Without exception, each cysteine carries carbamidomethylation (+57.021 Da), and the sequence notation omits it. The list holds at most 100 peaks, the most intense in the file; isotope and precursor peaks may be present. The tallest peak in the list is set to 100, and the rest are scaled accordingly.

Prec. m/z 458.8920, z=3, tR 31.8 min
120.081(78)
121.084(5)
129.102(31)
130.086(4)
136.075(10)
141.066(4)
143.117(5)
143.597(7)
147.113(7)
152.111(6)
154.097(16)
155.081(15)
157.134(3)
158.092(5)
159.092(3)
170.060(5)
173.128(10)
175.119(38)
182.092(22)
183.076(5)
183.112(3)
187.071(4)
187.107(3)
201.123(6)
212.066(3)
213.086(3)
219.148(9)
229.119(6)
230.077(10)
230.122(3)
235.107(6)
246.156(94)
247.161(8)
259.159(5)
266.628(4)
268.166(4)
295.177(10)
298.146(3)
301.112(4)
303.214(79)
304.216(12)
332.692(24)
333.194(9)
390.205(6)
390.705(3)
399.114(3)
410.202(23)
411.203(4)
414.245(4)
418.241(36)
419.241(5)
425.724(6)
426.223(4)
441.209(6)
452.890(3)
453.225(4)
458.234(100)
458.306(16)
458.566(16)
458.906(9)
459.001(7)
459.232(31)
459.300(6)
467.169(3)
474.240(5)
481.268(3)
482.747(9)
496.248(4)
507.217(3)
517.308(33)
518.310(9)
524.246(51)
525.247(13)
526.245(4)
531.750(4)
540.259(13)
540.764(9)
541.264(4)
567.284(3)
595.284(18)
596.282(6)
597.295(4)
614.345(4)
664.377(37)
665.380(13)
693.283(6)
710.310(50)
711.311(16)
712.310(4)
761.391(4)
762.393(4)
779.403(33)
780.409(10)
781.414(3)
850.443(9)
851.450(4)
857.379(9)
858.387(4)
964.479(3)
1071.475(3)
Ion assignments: 175.119 y1 +R; 303.214 y2 +K; 152.111 y2^2; 418.241 y3 +D; 517.308 y4 +V; 259.159 y4^2; 664.377 y5 +F; 332.692 y5^2; 779.403 y6 +D; 390.205 y6^2; 850.443 y7 +A; 425.724 y7^2; 964.479 y8 +N; 482.747 y8^2; 540.259 y9^2 +D; 183.076 b2 +(pyro)-QA; 158.092 y1-17; 143.597 y2-17^2; 761.391 y6-18; 531.750 y9-17^2; 507.217 b5-18; 693.283 b7-18; 155.081 a2; 268.166 a3; 452.890 parent-18^3; 187.071 int. AD; 201.123 int. ID-28; 229.119 int. ID; 230.077 int. DN; 301.112 int. DNA; 120.081 imm(F); 121.084 imm(F) isotope; 304.216 y2 isotope; 333.194 y5^2 isotope; 390.705 y6^2 isotope; 419.241 y3 isotope; 426.223 y7^2 isotope; 453.225 parent-18^3 isotope; 518.310 y4 isotope; 540.764 y9^2 isotope; 541.264 y9^2 2nd isotope; 665.380 y5 isotope; 780.409 y6 isotope; 781.414 y6 2nd isotope; 851.450 y7 isotope
First choice: (pyro)-QAIDNADFVDKR (near certain)
Calculated monoisotopic mass: 1373.6575 Da | Precursor error: -2.4 ppm | Intensity explained: 46% | Bonds covered: 10 of 11 | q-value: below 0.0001 | Source protein: Sushi domain-containing protein (A0A8C4NNZ1) | Protein positions: 397-408 | Neutral mass: 1373.654 Da | Stretches of unproven order: Q1-A2

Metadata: Organism: Dicentrarchus labrax. Serum proteins run briefly into SDS-PAGE, excised as a single band, trypsin digested; peptides separated by reverse-phase nanoLC (Vanquish Neo) and analysed label-free on an Orbitrap Exploris 480. The sample: material: blood serum. Proteins were digested with trypsin. Measured on Orbitrap Exploris 480.